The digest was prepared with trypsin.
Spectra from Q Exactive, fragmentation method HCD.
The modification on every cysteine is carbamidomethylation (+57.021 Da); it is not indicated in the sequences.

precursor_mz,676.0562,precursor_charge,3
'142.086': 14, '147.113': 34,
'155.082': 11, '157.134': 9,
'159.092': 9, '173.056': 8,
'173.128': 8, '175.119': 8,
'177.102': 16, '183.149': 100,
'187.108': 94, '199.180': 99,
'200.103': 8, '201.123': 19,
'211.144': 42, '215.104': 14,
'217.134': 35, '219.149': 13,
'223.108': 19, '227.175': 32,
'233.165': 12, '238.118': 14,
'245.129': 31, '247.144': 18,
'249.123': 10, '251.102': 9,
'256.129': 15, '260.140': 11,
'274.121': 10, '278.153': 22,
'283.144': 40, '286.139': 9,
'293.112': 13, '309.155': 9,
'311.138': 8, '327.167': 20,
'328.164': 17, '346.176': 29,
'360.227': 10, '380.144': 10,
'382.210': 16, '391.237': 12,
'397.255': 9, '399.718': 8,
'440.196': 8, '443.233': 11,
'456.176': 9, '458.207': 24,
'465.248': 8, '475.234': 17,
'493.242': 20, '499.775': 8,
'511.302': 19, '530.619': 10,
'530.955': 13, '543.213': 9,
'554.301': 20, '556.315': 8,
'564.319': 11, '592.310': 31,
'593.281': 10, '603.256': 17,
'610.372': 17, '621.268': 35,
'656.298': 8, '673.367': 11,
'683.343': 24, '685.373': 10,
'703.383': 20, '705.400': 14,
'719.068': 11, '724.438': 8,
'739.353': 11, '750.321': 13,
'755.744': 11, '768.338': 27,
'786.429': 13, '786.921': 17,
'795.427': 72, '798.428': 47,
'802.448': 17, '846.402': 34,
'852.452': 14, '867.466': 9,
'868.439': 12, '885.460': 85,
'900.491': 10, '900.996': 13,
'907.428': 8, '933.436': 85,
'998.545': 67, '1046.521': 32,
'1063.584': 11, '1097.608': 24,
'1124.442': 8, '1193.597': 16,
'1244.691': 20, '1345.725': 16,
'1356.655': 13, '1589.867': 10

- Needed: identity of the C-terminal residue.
  Lysine [K].

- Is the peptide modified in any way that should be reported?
  Nope.

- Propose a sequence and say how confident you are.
  LLPLPFTFVLSGMVNHLK - confident

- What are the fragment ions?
  147.113 -> y1, 199.180 -> a2, 227.175 -> b2, 328.164 -> int. PFT-H2O, 346.176 -> int. PFT, 360.227 -> int. FVL, 397.255 -> y3, 399.718 -> y7²⁺, 443.233 -> y8²⁺, 493.242 -> int. PFTF, 499.775 -> y9²⁺, 511.302 -> y4, 556.315 -> int. PLPFT, 592.310 -> int. PFTFV, 610.372 -> y5, 673.367 -> y12²⁺, 703.383 -> int. PLPFTF, 705.400 -> int. PFTFVL, 786.429 -> y14-H2O²⁺, 786.921 -> y14-NH3²⁺, 795.427 -> y14²⁺, 798.428 -> y7, 868.439 -> y8-NH3, 885.460 -> y8, 900.491 -> y16²⁺, 900.996 -> y16²⁺ isotope, 998.545 -> y9, 1097.608 -> y10, 1244.691 -> y11, 1345.725 -> y12
Probable second peptide in the scan: DVPGTAMYFLSYEYLMK (3+), giving 215.104 -> b2, 278.153 -> y2, 391.237 -> y3, 554.301 -> y4, 683.343 -> y5, 846.402 -> y6, 933.436 -> y7, 1046.521 -> y8, 1193.597 -> y9, 1356.655 -> y10